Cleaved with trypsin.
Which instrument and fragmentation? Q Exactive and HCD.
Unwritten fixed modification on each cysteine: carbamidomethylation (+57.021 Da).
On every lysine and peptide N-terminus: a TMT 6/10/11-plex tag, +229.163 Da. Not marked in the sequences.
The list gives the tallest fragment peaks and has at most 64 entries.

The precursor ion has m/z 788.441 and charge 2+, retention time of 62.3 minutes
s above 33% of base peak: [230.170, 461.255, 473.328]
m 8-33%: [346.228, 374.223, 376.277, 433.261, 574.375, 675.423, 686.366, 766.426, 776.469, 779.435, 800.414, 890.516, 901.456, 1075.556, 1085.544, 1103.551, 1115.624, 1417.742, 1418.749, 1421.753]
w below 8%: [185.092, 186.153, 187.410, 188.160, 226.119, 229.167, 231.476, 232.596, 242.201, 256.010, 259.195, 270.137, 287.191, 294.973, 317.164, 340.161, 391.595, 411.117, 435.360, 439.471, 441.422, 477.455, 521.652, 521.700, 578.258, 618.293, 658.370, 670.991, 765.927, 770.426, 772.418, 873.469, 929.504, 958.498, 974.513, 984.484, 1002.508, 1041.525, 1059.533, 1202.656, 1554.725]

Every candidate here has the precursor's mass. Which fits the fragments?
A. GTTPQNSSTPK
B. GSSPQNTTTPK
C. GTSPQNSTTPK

B, sequence GSSPQNTTTPK.

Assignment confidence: confident
Fragment ions: {"y1 +K": 376.277, "y2 +P": 473.328, "y3 +T": 574.375, "y4 +T": 675.423, "y5 +T": 776.469, "y6 +N": 890.516, "y8 +PQ": 1115.624, "y9 +S": 1202.656, "b1 +G": 287.191, "b2 +S": 374.223, "b3 +S": 461.255, "b5 +PQ": 686.366, "b6 +N": 800.414, "b7 +T": 901.456, "b8 +T": 1002.508, "b9 +T": 1103.551, "b9-H2O": 1085.544, "a1": 259.195, "a2": 346.228, "a3": 433.261, "a5": 658.370, "a6": 772.418, "a8": 974.513, "a9": 1075.556, "precursor-H2O 2+": 779.435, "int. SP": 185.092, "int. PQ": 226.119, "int. PQN": 340.161, "intact tag": 230.170}